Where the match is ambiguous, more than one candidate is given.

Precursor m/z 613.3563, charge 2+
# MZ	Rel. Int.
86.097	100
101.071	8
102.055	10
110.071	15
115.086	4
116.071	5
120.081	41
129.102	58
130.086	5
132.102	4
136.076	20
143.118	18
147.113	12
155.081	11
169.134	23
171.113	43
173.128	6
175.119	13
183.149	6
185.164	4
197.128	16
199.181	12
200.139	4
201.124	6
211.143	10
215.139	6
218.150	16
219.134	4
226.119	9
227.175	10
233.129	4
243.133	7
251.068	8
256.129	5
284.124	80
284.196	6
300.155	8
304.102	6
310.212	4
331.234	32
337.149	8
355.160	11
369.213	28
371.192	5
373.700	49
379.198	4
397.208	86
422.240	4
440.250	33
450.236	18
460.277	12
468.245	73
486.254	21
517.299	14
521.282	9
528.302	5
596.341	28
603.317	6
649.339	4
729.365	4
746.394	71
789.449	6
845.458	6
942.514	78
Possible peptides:
  AVLPVPQAGAFR (secure)
Elemental formula: C57H92N16O14
Precursor error: +0.1 ppm
Intensity explained: 37%
Observed mass: 1224.698 Da
Residues the ladder does not order: A1-V2, A8-F11
Assigned peaks: y1 +R at 175.12; y5 at 521.28; y6 +Q at 649.34; y7 +P at 746.39; y7^2 at 373.70; y8 +V at 845.46; y9 +P at 942.51; y10^2 +L at 528.30; b2 +AV at 171.11; b3 +L at 284.20; y7-17 at 729.37; a2 at 143.12; int(VLP) at 310.21; int(PVPQ) at 422.24; imm L/I at 86.10; imm Q at 101.07; imm F at 120.08

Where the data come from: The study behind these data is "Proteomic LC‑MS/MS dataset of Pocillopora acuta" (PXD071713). Sample source (organism): Pocillopora acuta. Experimental condition: material: whole larvae (pool of 10); time: planula larva. Digestion of the proteins employed trypsin. Recorded with HCD fragmentation (instrument: Q Exactive HF).